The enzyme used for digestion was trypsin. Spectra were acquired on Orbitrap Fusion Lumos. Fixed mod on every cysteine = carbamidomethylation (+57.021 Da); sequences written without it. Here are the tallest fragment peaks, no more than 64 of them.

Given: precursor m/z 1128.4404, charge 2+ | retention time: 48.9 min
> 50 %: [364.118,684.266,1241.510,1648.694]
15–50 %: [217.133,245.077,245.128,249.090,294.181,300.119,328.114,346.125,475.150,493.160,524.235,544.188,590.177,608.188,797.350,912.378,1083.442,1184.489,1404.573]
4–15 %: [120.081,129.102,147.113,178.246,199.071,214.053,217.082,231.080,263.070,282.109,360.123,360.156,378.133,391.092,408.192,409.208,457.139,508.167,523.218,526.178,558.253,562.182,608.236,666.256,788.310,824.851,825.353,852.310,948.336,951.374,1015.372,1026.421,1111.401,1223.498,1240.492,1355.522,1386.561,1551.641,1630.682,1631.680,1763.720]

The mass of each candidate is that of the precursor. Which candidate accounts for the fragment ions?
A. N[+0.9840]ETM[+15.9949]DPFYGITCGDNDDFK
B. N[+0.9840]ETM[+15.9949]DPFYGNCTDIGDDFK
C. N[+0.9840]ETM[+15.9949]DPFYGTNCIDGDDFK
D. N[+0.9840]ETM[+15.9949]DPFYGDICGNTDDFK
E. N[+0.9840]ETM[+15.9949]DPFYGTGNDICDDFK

Best fit: E
A count of matched b and y ions gives 17 for A, 17 for B, 18 for C, 17 for D and 22 for E.

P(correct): 99%
Assignments: 120.08 = Imm-F; 129.10 = y1-H2O; 147.11 = y1; 217.08 = a2; 217.13 = int PF-CO; 231.08 = int TM[+15.9949]-H2O; 245.08 = b2; 245.13 = int PF; 249.09 = int TM[+15.9949]; 263.07 = int M[+15.9949]D; 294.18 = y2; 328.11 = b3-H2O; 346.13 = b3; 360.12 = int M[+15.9949]DP; 360.16 = int DPF; 364.12 = int TM[+15.9949]D; 378.13 = int ETM[+15.9949]; 391.09 = int CDD; 408.19 = int PFY; 409.21 = y3; 475.15 = b4-H2O; 493.16 = b4; 523.22 = int DPFY; 524.24 = y4; 544.19 = b5-CH4SO; 590.18 = b5-H2O; 608.19 = b5; 666.26 = y5-H2O; 684.27 = y5; 788.31 = b7-CH4SO; 797.35 = y6; 824.85 = y14 2+; 825.35 = y14 2+ M+1; 852.31 = b7; 912.38 = y7; 951.37 = b8-CH4SO; 1015.37 = b8; 1026.42 = y8; 1083.44 = y9; 1184.49 = y10; 1223.50 = y11-H2O; 1241.51 = y11; 1386.56 = y12-H2O; 1404.57 = y12; 1551.64 = y13; 1630.68 = y14-H2O; 1631.68 = y14-NH3; 1648.69 = y14; 1763.72 = y15